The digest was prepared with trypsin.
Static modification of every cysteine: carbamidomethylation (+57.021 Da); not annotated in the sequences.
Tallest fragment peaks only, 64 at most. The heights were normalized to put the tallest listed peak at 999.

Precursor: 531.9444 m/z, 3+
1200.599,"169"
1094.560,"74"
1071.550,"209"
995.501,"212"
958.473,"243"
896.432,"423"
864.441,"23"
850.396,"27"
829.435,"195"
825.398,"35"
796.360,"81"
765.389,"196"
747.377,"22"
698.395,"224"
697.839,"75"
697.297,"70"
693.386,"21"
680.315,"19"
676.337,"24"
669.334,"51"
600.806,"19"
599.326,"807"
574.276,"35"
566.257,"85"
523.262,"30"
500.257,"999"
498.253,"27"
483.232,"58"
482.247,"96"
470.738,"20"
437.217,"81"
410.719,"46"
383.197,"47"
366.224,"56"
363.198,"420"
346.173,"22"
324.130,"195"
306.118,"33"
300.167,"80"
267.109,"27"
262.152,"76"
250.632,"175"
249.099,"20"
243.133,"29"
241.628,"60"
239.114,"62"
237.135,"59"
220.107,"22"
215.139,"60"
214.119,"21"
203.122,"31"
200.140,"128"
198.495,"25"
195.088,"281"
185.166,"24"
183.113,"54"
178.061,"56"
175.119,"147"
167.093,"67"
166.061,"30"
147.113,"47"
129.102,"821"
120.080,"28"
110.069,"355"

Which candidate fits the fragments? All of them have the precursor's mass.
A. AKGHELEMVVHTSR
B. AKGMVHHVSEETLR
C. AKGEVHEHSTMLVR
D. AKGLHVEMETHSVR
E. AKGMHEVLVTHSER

Answer: A, AKGHELEMVVHTSR. The b and y ions that match come to 23 for A, 4 for B, 4 for C, 8 for D and 4 for E.

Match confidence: 98%
Interpreted peaks: y4 (500.26) | y5 (599.33) | b8 (896.43) | y3 (363.20) | imm. H (110.07) | int. GH (195.09) | y8 (958.47) | y6 (698.40) | b9 (995.50) | y9 (1071.55) | b7 (765.39) | y7 (829.44) | int. GHE (324.13) | y4++ (250.63) | y10 (1200.60) | y1 (175.12) | b2 (200.14) | y4-H2O (482.25) | int. GHEL (437.22) | y5++ (300.17) | y2 (262.15) | y12++ (697.84) | b10 (1094.56) | int. GH-CO (167.09) | int. HT (239.11) | int. EL-CO (215.14) | y4-H2O++ (241.63) | int. VH (237.14) | y4-NH3 (483.23) | b2-NH3 (183.11) | y11++ (669.33) | b7++ (383.20) | int. GHE-H2O (306.12) | b5 (523.26) | int. EL (243.13) | b3-H2O++ (120.08) | b9++ (498.25) | int. HE (267.11) | y3-NH3 (346.17) | b7-H2O (747.38) | int. HE-H2O (249.10) | y8-H2O++ (470.74) | y10++ (600.81)